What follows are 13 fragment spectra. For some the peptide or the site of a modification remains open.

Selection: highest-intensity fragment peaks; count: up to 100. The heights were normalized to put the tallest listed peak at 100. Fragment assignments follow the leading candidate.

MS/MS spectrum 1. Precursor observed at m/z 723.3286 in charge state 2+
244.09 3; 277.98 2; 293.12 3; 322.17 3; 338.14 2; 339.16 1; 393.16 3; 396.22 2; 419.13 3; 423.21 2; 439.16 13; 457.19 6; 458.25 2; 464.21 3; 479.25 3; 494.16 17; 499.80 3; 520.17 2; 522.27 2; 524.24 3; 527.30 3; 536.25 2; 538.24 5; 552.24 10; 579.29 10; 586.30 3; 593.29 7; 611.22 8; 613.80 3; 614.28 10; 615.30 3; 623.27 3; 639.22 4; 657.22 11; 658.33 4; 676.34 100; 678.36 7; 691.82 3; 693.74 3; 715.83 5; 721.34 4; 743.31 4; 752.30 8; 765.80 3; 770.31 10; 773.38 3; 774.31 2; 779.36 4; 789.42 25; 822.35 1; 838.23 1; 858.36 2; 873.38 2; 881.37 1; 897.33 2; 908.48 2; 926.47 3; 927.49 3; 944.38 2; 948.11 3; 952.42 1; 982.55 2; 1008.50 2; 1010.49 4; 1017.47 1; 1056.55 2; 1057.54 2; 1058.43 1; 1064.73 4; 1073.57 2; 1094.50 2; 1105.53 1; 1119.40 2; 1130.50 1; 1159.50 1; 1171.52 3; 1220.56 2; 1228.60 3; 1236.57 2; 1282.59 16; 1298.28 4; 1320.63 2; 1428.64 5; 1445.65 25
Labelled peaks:
* 522.27 = y(4)
* 579.29 = y(5) +G
* 676.34 = y(6) +P
* 789.42 = y(7) +I
* 926.47 = y(8) +H
* 614.28 = y(11)²⁺ +GDE
* 520.17 = b(4)
* 657.22 = b(5) +H
* 770.31 = b(6) +I
* 658.33 = y(6)-H2O
* 908.48 = y(8)-H2O
* 639.22 = b(5)-H2O
* 752.30 = b(6)-H2O
* 1445.65 = precursor
* 339.16 = internal PGSP
* 439.16 = internal GDEH
Proposed peptide: W(+31.99)GDEHIPGSPYR
Certainty: highly likely, 90%

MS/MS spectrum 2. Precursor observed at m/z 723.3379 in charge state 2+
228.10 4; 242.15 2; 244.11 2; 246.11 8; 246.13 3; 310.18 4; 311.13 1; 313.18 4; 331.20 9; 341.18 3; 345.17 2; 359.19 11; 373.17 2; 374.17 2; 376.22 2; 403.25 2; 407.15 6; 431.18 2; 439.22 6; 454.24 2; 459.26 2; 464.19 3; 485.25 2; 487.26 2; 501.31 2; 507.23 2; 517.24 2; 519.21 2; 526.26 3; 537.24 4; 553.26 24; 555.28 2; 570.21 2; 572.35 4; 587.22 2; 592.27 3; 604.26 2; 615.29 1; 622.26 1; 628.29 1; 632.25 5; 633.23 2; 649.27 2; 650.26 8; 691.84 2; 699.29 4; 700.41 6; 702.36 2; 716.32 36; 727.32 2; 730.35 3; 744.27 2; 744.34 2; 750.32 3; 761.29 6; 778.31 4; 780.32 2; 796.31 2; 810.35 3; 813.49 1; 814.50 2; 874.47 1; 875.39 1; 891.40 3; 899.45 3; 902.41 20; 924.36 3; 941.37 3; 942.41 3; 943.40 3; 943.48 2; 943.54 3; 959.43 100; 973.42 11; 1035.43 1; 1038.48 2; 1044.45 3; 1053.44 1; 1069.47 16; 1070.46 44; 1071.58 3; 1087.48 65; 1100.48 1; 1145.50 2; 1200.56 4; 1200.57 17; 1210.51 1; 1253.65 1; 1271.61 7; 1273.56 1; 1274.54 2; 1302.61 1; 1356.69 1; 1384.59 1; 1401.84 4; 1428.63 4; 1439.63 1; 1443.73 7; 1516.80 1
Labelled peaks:
* 310.18 = y(2) +YK
* 439.22 = y(3) +E
* 553.26 = y(4) +N
* 716.32 = y(5) +Y
* 902.41 = y(6) +W
* 959.43 = y(7) +G
* 1087.48 = y(8) +Q
* 1200.57 = y(9) +I
* 1271.61 = y(10) +A
* 246.11 = b(3) +SSA
* 359.19 = b(4) +I
* 487.26 = b(5) +Q
* 730.35 = b(7) +GW
* 699.29 = y(5)-NH3
* 942.41 = y(7)-NH3
* 1069.47 = y(8)-H2O
* 1070.46 = y(8)-NH3
* 592.27 = y(9)-NH3²⁺
* 228.10 = b(3)-H2O
* 341.18 = b(4)-H2O
* 526.26 = b(6)-H2O
* 875.39 = b(8)-H2O
* 331.20 = a(4)
* 459.26 = a(5)
* 702.36 = a(7)
* 244.11 = internal GW
* 313.18 = internal AIQ
* 407.15 = internal YNE
Proposed peptide: SSAIQGWYNEYK
Certainty: almost certain, 99%

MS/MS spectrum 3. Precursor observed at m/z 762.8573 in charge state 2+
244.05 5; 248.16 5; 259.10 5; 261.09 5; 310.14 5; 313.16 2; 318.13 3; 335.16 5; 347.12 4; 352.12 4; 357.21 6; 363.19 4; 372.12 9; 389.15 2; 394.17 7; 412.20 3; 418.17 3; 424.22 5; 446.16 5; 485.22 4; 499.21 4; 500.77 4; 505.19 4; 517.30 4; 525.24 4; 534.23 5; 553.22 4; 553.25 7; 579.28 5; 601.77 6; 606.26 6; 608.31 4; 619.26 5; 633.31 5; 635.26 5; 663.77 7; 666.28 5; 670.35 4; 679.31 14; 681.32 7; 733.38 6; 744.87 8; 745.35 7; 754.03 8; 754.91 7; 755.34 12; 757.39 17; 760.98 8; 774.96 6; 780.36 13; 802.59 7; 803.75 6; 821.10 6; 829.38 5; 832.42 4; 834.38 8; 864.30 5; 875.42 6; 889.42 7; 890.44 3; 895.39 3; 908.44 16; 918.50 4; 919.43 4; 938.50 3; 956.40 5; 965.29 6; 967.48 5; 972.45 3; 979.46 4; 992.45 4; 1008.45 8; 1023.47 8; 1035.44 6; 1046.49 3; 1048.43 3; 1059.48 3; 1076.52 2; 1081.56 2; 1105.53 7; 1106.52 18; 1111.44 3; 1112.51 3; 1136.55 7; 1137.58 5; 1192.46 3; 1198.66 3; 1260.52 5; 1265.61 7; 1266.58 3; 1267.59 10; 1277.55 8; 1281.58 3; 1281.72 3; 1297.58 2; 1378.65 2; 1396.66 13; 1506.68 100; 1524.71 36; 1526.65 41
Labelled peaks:
* 248.16 = y(2) +TK
* 363.19 = y(3) +D
* 679.31 = y(6) +GC(+57.02)V
* 780.36 = y(7) +T
* 908.44 = y(8) +K
* 1023.47 = y(9) +D
* 1136.55 = y(10) +L
* 1265.61 = y(11) +E
* 633.31 = y(11)²⁺
* 1396.66 = y(12) +M
* 389.15 = b(3) +QME
* 745.35 = b(6) +LDK
* 1277.55 = b(11)
* 890.44 = y(8)-H2O
* 1378.65 = y(12)-H2O
* 372.12 = b(3)-NH3
* 485.22 = b(4)-NH3
* 829.38 = b(7)-NH3
* 1260.52 = b(11)-NH3
Proposed peptide: QMELDKTGC(+57.02)VDTK
Certainty: almost certain, 99%

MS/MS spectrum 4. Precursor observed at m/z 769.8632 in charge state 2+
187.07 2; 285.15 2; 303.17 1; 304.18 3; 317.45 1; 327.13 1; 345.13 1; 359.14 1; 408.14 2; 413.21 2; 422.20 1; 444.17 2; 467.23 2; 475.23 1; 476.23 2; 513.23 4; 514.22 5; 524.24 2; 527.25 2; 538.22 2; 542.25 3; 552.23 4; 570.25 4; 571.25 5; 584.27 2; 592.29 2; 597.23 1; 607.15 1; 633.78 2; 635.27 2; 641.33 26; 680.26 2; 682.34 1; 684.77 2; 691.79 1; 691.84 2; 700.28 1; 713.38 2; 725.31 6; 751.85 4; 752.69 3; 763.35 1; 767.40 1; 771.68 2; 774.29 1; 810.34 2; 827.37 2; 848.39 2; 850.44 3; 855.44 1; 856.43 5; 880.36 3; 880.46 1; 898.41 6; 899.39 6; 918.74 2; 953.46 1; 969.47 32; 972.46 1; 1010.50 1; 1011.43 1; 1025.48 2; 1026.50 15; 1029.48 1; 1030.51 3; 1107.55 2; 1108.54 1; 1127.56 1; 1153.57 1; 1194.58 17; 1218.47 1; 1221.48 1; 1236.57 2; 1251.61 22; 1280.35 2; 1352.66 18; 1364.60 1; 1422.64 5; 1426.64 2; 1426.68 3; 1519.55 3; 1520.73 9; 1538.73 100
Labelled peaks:
* 303.17 = y(3) +GAR
* 641.33 = y(7)
* 856.43 = y(10) +SGA
* 969.47 = y(11) +P(+15.99)
* 1026.50 = y(12) +G
* 1194.58 = y(14) +PA
* 1251.61 = y(15) +G
* 1352.66 = y(16) +T
* 187.07 = b(2) +GE
* 513.23 = b(6)
* 570.25 = b(7) +G
* 827.37 = b(10) +P(+15.99)SG
* 898.41 = b(11) +A
* 1011.43 = b(12) +P(+15.99)
* 1236.57 = b(15) +GPA
* 1364.60 = b(17) +GA
* 476.23 = y(11)-H2O²⁺
* 327.13 = b(4)-H2O
* 552.23 = b(7)-H2O
* 1538.73 = precursor
* 467.23 = internal P(+15.99)GPAGA
Proposed peptide: GETGPAGP(+15.99)SGAP(+15.99)GPAGAR
Certainty: more likely than not, 70%
Other contenders: GETGPAGP(+15.99)SGAPGP(+15.99)AGAR (less likely, 5%)
The peaks do not settle the modification site.

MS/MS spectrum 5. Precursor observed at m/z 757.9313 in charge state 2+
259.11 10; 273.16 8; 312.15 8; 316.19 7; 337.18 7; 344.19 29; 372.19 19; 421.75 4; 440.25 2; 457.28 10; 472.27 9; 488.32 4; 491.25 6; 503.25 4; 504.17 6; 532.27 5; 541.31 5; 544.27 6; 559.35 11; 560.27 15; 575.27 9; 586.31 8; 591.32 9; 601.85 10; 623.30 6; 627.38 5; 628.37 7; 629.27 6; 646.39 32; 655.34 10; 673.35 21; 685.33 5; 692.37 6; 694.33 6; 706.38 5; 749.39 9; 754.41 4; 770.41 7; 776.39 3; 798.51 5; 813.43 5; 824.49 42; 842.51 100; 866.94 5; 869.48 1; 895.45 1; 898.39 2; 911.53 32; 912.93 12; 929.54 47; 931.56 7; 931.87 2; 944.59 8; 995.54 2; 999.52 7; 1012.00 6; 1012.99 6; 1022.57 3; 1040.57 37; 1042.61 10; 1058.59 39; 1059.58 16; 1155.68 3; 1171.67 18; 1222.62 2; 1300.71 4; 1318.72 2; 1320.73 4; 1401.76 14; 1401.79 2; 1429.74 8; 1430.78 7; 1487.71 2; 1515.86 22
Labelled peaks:
* 488.32 = y(4)
* 559.35 = y(5) +A
* 646.39 = y(6) +S
* 842.51 = y(8) +PV
* 421.75 = y(8)²⁺
* 929.54 = y(9) +S
* 1058.59 = y(10) +E
* 1171.67 = y(11) +I
* 1318.72 = y(12) +F
* 1401.76 = y(13) +T(-18.01)
* 344.19 = b(3) +IT(-18.01)F
* 457.28 = b(4) +I
* 586.31 = b(5) +E
* 673.35 = b(6) +S
* 770.41 = b(7) +P
* 869.48 = b(8) +V
* 628.37 = y(6)-H2O
* 824.49 = y(8)-H2O
* 911.53 = y(9)-H2O
* 1040.57 = y(10)-H2O
* 1300.71 = y(12)-H2O
* 692.37 = y(13)-H2O²⁺
* 655.34 = b(6)-H2O
* 316.19 = a(3)
Proposed peptide: IT(-18.01)FIESPVSAVITR
Certainty: highly likely, 85%

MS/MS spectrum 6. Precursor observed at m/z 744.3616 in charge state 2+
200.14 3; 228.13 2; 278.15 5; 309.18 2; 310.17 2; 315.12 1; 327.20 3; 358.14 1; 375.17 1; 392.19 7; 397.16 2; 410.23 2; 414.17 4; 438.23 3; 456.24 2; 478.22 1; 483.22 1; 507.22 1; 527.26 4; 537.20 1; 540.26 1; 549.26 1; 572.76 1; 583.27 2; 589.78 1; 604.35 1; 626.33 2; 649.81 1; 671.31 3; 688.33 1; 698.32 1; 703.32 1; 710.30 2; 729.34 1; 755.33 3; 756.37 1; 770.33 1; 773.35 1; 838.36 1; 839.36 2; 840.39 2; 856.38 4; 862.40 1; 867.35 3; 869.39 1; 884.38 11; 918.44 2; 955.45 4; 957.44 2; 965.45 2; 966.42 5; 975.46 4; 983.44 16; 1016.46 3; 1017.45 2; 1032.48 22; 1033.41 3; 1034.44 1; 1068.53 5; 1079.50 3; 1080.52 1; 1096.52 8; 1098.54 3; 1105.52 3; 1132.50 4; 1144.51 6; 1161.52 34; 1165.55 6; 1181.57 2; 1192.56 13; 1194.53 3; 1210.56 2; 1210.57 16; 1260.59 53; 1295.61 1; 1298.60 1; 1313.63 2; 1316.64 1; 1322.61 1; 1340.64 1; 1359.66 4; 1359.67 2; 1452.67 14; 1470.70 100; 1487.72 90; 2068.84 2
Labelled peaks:
* 278.15 = y(2) +MK
* 392.19 = y(3) +N
* 604.35 = y(5) +VL
* 918.44 = y(7) +YE(+21.98)
* 975.46 = y(8) +G
* 1032.48 = y(9) +G
* 1161.52 = y(10) +E
* 1260.59 = y(11) +V
* 1359.66 = y(12) +V
* 228.13 = b(2) +QV
* 327.20 = b(3) +V
* 456.24 = b(4) +E
* 884.38 = b(8)
* 983.44 = b(9) +V
* 1096.52 = b(10) +L
* 1210.57 = b(11) +N
* 375.17 = y(3)-NH3
* 957.44 = y(8)-H2O
* 1144.51 = y(10)-NH3
* 572.76 = y(10)-NH3²⁺
* 310.17 = b(3)-NH3
* 438.23 = b(4)-H2O
* 867.35 = b(8)-NH3
* 966.42 = b(9)-NH3
* 1079.50 = b(10)-NH3
* 1192.56 = b(11)-H2O
* 200.14 = a(2)
* 856.38 = a(8)
* 955.45 = a(9)
* 1068.53 = a(10)
* 1487.72 = precursor
* 478.22 = internal E(+21.98)VLN
Proposed peptide: QVVEGGYEVLNMK with a sodium ion in place of a proton (+21.982 Da); the site is not settled
Certainty: highly likely, 90%

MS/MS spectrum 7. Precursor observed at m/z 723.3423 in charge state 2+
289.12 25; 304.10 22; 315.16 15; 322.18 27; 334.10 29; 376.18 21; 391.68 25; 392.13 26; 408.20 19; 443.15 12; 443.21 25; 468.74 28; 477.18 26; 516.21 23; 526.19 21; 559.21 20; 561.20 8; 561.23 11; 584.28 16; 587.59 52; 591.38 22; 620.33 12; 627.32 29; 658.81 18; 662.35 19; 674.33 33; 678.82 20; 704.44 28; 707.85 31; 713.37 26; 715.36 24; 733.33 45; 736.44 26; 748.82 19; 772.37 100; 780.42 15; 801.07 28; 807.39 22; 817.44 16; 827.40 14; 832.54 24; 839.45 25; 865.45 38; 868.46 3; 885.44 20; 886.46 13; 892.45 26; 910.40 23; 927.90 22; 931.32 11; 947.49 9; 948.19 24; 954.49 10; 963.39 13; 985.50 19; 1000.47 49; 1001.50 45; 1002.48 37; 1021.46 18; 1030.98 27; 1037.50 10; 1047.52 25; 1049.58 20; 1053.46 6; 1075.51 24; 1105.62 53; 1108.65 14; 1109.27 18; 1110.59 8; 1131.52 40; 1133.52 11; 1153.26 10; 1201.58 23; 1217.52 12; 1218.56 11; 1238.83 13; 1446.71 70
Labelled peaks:
* 584.28 = y(4)
* 772.37 = y(6) +ST
* 885.44 = y(7) +L
* 1000.47 = y(8) +D
* 1131.52 = y(9) +M
* 1218.56 = y(10) +S
* 315.16 = b(4)
* 561.23 = b(6) +MD
* 674.33 = b(7) +L
Proposed peptide: LGGSMDLSTFDFR
Certainty: almost certain, 99%

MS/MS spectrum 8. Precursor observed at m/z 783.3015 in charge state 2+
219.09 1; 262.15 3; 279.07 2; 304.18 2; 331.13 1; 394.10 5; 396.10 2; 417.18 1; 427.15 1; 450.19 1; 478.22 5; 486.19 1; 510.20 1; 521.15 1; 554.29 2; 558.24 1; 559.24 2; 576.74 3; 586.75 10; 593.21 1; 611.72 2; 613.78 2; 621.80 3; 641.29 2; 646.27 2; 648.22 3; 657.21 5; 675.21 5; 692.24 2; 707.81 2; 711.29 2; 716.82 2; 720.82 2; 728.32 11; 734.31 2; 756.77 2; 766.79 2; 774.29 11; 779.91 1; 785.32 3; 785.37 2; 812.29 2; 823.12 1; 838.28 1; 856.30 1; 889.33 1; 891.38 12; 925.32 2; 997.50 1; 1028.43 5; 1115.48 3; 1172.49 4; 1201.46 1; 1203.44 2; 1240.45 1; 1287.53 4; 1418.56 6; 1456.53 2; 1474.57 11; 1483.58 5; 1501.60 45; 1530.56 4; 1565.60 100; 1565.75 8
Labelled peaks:
* 262.15 = y(2) +SR
* 478.22 = y(4) +SE
* 641.29 = y(5) +Y
* 728.32 = y(6) +S
* 891.38 = y(7) +Y
* 1028.43 = y(8) +H
* 1115.48 = y(9) +S
* 558.24 = y(9)²⁺
* 1172.49 = y(10) +G
* 586.75 = y(10)²⁺
* 1287.53 = y(11) +N(+0.98)
* 1418.56 = y(12) +M
* 394.10 = b(3) +M(+15.99)MN(+0.98)
* 675.21 = b(6) +GSH
* 838.28 = b(7) +Y
* 925.32 = b(8) +S
* 711.29 = y(6)-NH3
* 657.21 = b(6)-H2O
* 1240.45 = b(11)-CH4SO
* 774.29 = precursor-H2O²⁺
* 1565.60 = precursor
Proposed peptide: M(+15.99)MN(+0.98)GSHYSYSESR
Certainty: highly likely, 90%
Other contenders: MM(+15.99)N(+0.98)GSHYSYSESR (less likely, 5%)
The peaks do not settle the modification site.

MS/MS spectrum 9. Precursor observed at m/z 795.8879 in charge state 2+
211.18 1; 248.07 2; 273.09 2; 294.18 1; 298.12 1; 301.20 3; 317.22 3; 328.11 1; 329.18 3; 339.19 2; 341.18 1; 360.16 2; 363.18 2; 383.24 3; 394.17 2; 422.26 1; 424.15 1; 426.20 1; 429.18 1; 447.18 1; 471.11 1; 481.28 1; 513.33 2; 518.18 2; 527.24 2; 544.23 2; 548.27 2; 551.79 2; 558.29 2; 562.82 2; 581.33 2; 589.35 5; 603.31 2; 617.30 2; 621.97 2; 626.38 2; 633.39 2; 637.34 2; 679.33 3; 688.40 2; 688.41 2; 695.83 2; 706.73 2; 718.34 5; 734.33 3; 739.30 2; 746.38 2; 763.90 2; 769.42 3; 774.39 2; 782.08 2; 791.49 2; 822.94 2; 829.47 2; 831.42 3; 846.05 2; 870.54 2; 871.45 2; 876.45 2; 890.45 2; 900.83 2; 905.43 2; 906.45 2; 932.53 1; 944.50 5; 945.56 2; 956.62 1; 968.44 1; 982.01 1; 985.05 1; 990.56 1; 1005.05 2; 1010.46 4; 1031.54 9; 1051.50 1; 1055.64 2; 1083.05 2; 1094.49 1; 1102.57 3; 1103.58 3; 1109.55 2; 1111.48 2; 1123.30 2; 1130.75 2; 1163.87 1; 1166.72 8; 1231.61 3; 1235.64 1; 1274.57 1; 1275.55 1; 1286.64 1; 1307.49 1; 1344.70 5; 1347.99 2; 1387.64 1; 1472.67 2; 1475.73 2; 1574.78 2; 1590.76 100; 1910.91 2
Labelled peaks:
* 317.22 = y(3) +LGK
* 581.33 = y(5) +TY
* 718.34 = y(6) +D(+21.98)
* 831.42 = y(7) +L
* 944.50 = y(8) +I
* 1031.54 = y(9) +S
* 1102.57 = y(10) +A
* 551.79 = y(10)²⁺
* 1231.61 = y(11) +E
* 1344.70 = y(12) +L
* 1475.73 = y(13) +M
* 360.16 = b(3) +DML
* 1010.46 = b(9)
* 1111.48 = b(10) +T
* 1274.57 = b(11) +Y
* 1387.64 = b(12) +L
* 1590.76 = precursor
Proposed peptide: DMLEASILDTYLGK plus a sodium ion in place of a proton (+21.982 Da), site not determined
Certainty: highly likely, 90%

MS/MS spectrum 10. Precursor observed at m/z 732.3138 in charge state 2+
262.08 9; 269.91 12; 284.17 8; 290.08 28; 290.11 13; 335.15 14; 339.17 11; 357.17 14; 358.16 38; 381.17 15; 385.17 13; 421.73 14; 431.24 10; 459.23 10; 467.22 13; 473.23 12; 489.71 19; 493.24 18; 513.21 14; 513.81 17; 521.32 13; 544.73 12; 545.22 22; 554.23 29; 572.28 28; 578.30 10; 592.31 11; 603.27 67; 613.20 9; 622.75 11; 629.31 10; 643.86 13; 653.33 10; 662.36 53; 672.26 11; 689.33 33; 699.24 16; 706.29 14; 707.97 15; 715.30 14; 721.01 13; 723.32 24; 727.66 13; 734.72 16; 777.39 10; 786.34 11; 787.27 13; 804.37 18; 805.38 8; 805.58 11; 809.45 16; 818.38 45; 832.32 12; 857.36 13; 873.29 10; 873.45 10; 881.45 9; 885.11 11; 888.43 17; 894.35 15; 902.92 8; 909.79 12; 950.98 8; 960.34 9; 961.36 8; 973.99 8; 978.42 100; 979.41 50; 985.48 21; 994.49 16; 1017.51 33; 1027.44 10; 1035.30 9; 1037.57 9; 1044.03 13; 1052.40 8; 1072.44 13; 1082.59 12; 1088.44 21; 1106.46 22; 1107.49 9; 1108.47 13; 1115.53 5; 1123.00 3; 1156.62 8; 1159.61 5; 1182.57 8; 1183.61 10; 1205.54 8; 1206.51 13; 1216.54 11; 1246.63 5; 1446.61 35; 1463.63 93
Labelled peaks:
* 284.17 = y(2) +HK
* 431.24 = y(3) +F
* 689.33 = y(6) +GNS
* 818.38 = y(7) +E
* 978.42 = y(8) +C(+57.02)
* 489.71 = y(8)²⁺
* 1106.46 = y(9) +Q
* 1205.54 = y(10) +V
* 603.27 = y(10)²⁺
* 358.16 = b(3) +EEV
* 832.32 = b(7)
* 1088.44 = y(9)-H2O
* 544.73 = y(9)-H2O²⁺
* 545.22 = y(9)-NH3²⁺
* 723.32 = precursor-H2O²⁺
* 1463.63 = precursor
Proposed peptide: EEVQC(+57.02)EGNSFHK
Certainty: almost certain, 99%

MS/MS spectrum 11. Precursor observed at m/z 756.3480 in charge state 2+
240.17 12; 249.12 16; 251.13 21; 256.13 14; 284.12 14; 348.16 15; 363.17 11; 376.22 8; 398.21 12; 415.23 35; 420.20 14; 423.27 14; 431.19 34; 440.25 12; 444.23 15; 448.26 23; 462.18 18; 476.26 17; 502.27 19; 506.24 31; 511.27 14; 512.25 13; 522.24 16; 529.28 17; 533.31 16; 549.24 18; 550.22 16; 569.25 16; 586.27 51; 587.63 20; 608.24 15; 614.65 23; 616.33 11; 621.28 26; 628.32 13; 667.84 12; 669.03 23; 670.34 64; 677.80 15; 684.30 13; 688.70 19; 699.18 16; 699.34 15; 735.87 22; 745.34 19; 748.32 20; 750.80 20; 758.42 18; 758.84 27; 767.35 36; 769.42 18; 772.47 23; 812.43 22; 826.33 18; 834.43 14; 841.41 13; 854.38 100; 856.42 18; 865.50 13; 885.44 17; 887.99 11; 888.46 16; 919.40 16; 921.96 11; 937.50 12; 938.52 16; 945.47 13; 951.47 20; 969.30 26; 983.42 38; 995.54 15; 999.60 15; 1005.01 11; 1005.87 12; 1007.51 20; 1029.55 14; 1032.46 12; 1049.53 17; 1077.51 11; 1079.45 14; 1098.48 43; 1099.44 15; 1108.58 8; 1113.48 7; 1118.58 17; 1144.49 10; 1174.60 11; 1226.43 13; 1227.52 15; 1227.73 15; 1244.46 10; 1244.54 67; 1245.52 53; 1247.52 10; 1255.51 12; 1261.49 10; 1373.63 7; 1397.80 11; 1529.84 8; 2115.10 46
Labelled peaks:
* 420.20 = y(3) +MNR
* 549.24 = y(4) +E
* 767.35 = y(6) +FA
* 854.38 = y(7) +S
* 983.42 = y(8) +E
* 1244.54 = y(10) +FN
* 415.23 = b(3) +(+26.02)-IQF
* 529.28 = b(4) +N
* 745.34 = b(6) +ES
* 1079.45 = y(9)-H2O
* 1227.52 = y(10)-NH3
* 677.80 = y(11)-H2O²⁺
* 251.13 = b(2)-NH3
* 398.21 = b(3)-NH3
* 511.27 = b(4)-H2O
* 512.25 = b(4)-NH3
* 240.17 = a(2)
Proposed peptide: (+26.02)-IQFNESFAEMNR
Certainty: highly likely, 90%

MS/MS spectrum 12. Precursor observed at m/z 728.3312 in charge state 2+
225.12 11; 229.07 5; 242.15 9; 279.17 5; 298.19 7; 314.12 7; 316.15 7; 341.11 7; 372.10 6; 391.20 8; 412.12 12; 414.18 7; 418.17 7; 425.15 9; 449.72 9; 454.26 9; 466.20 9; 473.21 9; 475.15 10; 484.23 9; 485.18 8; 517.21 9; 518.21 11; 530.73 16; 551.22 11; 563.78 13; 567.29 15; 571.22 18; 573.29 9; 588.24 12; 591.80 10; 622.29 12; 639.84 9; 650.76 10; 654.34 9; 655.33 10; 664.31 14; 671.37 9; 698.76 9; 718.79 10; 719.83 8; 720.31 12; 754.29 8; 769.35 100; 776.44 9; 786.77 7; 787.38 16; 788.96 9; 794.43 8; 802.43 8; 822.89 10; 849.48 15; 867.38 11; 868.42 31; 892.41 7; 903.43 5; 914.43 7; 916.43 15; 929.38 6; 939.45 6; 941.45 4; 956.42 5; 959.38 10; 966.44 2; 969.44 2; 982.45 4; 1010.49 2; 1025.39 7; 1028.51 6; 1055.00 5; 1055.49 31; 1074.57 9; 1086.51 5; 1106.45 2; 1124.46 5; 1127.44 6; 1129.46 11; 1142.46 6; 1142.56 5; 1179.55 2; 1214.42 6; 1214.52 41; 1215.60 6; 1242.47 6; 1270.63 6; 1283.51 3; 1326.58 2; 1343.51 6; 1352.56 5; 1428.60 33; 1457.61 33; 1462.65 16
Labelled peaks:
* 567.29 = y(5)
* 769.35 = y(7) +N(+0.98)S
* 868.42 = y(8) +V
* 939.45 = y(9) +A
* 1214.52 = y(11) +C(+57.02)D
* 242.15 = b(2) +LQ
* 517.21 = b(4) +C(+57.02)D
* 588.24 = b(5) +A
* 225.12 = b(2)-NH3
* 571.22 = b(5)-NH3
* 719.83 = precursor-NH3²⁺
Proposed peptide: LQC(+57.02)DAVN(+0.98)SAFSSR
Certainty: about even, 60%

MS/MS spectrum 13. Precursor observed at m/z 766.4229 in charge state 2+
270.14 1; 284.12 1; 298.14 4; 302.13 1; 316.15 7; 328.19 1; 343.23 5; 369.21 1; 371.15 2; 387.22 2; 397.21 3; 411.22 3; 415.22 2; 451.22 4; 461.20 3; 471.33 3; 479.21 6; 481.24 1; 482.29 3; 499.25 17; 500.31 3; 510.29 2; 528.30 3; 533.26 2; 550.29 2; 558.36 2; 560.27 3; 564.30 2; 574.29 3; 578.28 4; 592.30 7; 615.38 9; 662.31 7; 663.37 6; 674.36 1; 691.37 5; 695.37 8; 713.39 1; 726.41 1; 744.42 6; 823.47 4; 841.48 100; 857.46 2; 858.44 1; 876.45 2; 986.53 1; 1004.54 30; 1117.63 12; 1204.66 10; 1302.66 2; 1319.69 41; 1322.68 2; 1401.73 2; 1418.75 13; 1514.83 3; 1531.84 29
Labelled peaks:
* 343.23 = y(3) +PVK
* 471.33 = y(4) +K
* 558.36 = y(5) +S
* 615.38 = y(6) +G
* 744.42 = y(7) +E
* 841.48 = y(8) +P
* 1004.54 = y(9) +Y
* 1117.63 = y(10) +L
* 1204.66 = y(11) +S
* 1319.69 = y(12) +N(+0.98)
* 1418.75 = y(13) +V
* 328.19 = b(3) +LVN(+0.98)
* 415.22 = b(4) +S
* 528.30 = b(5) +L
* 691.37 = b(6) +Y
* 726.41 = y(7)-H2O
* 823.47 = y(8)-H2O
* 986.53 = y(9)-H2O
* 1302.66 = y(12)-NH3
* 1401.73 = y(13)-NH3
* 397.21 = b(4)-H2O
* 510.29 = b(5)-H2O
* 387.22 = a(4)
* 500.31 = a(5)
* 663.37 = a(6)
* 1531.84 = precursor
* 284.12 = internal PEG
* 298.14 = internal N(+0.98)SL-H2O
* 302.13 = internal VN(+0.98)S
* 316.15 = internal N(+0.98)SL
* 371.15 = internal PEGS
* 479.21 = internal N(+0.98)SLY
* 499.25 = internal PEGSK
Proposed peptide: LVN(+0.98)SLYPEGSKPVK
Certainty: almost certain, 99%

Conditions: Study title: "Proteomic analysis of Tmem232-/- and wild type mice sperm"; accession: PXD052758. Species of origin: Mus musculus. The proteins underwent trypsin digestion. MS/MS acquired on timsTOF Pro. Where isotope peaks gave a fragment's charge, it was converted to its singly charged m/z.